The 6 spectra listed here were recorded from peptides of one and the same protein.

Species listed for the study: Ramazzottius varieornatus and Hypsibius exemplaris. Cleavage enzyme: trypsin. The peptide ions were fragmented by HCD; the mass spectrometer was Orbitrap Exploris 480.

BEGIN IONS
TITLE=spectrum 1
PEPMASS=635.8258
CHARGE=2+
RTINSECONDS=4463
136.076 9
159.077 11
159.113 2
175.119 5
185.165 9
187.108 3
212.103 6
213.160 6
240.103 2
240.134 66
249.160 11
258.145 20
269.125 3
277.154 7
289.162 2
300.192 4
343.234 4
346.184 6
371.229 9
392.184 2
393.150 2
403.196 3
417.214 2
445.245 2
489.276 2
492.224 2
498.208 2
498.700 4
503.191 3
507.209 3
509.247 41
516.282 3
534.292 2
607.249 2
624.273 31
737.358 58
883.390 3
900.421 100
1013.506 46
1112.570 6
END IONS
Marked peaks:
136.08	immonium Y
159.08	b2
159.11	int SV-CO
175.12	y1
185.17	int VL-CO
187.11	int SV
213.16	int VL
240.13	b3-H2O
249.16	int LY-CO
258.15	b3
277.15	int LY
289.16	y2
300.19	int SVL
343.23	a4
346.18	y3
371.23	b4
392.18	int YID
492.22	y4-NH3
509.25	y4
516.28	b5-H2O
534.29	b5
607.25	y5-NH3
624.27	y5
737.36	y6
883.39	y7-NH3
900.42	y7
1013.51	y8
1112.57	y9
Peptide candidates:
  ASVLYIDYGNR (confidence 0.99)

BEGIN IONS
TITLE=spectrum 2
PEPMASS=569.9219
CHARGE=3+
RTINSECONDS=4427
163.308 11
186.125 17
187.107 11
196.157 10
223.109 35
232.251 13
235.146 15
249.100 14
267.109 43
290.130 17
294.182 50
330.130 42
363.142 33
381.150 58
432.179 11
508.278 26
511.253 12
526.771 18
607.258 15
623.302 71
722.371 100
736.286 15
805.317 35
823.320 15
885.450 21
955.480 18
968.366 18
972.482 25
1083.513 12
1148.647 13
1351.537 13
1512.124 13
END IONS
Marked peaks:
249.10	b2-H2O
267.11	b2
294.18	y2
330.13	int VDD
363.14	b3-H2O
381.15	b3
508.28	y4
607.26	b5
623.30	y5
722.37	y6
736.29	b6
805.32	b7-H2O
823.32	b7
885.45	y7
968.37	b8-H2O
972.48	y8
1083.51	y9-H2O
Peptide candidates:
  EHNPEESYVDDVFK (confidence 0.99)

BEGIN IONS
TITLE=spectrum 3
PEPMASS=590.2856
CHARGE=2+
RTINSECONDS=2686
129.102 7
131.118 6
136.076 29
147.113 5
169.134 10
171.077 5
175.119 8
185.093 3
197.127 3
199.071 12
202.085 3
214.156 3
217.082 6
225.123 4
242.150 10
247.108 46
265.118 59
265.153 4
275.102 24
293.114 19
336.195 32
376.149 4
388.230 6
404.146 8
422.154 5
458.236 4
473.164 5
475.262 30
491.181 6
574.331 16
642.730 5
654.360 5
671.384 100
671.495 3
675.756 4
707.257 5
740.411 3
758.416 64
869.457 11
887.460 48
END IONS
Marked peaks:
136.08	immonium Y
169.13	int PV-CO
175.12	y1
185.09	int SP
197.13	int PV
199.07	int ES-H2O
217.08	int ES
265.12	a2
275.10	b2-H2O
293.11	b2
336.20	y6++
388.23	y3
404.15	b3-H2O
422.15	b3
458.24	y4-NH3
475.26	y4
491.18	b4-H2O
574.33	y5
654.36	y6-NH3
671.38	y6
740.41	y7-H2O
758.42	y7
887.46	y8
Peptide candidates:
  EYESPVSNVR (confidence 0.99)

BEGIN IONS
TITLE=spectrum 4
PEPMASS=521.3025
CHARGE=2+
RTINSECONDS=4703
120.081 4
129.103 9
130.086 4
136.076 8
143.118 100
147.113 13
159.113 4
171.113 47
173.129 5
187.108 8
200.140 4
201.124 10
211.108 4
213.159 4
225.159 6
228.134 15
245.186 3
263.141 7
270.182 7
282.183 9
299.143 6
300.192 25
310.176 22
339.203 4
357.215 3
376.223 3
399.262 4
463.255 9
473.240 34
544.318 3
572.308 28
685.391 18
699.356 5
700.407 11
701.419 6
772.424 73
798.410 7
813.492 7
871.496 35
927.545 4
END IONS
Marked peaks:
129.10	y1-H2O
130.09	y1-NH3
136.08	immonium Y
143.12	a2
147.11	y1
159.11	int VS-CO
171.11	b2
173.13	int SI-CO
187.11	int VS
201.12	int SI
213.16	int LV
263.14	int VY
270.18	b3
282.18	int LVS-H2O
300.19	int LVS
310.18	y2
339.20	b4-H2O
357.22	b4
376.22	int IVY
399.26	int VSIV
463.26	int SIVY
473.24	y3
572.31	y4
685.39	y5
772.42	y6
871.50	y7
Peptide candidates:
  GLVSIVYYK (confidence 0.99)

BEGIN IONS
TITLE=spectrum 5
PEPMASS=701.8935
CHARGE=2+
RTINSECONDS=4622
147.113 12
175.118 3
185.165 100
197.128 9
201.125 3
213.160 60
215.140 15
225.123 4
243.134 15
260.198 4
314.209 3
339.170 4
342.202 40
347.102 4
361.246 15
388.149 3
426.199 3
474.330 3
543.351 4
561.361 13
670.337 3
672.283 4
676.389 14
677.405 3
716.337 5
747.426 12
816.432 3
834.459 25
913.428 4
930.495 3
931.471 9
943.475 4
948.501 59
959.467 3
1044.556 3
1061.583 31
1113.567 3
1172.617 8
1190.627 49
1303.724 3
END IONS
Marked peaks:
147.11	y1
185.17	a2
197.13	int IT-H2O
201.13	int SI
213.16	b2
215.14	int IT
225.12	int IE-H2O
243.13	int IE
260.20	y2
314.21	a3
342.20	b3
361.25	y3
388.15	int NSAD
474.33	y4
543.35	y5-H2O
561.36	y5
676.39	y6
747.43	y7
834.46	y8
930.50	y9-H2O
931.47	y9-NH3
948.50	y9
1044.56	y10-NH3
1061.58	y10
1172.62	y11-H2O
1190.63	y11
1303.72	y12
Peptide candidates:
  VIEINSADSITIK (confidence 0.99)

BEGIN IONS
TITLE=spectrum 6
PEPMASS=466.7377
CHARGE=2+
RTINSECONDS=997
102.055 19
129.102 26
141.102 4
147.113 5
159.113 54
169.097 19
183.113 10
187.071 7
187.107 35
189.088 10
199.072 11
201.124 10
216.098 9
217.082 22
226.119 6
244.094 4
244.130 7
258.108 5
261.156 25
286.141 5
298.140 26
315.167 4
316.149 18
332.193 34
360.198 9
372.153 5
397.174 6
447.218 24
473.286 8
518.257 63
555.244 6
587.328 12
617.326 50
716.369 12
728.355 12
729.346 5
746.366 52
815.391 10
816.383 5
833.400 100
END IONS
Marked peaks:
102.06	immonium E
129.10	y1-H2O
147.11	y1
159.11	a2
169.10	b2-H2O
187.07	int AD
187.11	b2
189.09	int SE-CO
199.07	int SE-H2O
217.08	int SE
244.13	y2-NH3
258.11	int ADA
261.16	y2
286.14	int VAD
298.14	b3-H2O
315.17	y3-NH3
316.15	b3
332.19	y3
372.15	int ADAN
447.22	y4
518.26	y5
617.33	y6
728.36	y7-H2O
729.35	y7-NH3
746.37	y7
815.39	y8-H2O
833.40	y8
Peptide candidates:
  VSEVADANK (confidence 0.99)

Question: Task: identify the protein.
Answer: Staphylococcal nuclease domain-containing protein 1 (RvY_09176-1, A0A1D1VD12, Ramazzottius varieornatus).

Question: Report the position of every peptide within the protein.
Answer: EYESPVSNVR (323-332), VIEINSADSITIK (342-354), GLVSIVYYK (455-463), VSEVADANK (501-509), ASVLYIDYGNR (760-770), EHNPEESYVDDVFK (802-815).

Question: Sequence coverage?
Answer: Sequence coverage is 7% (66 of 907 residues).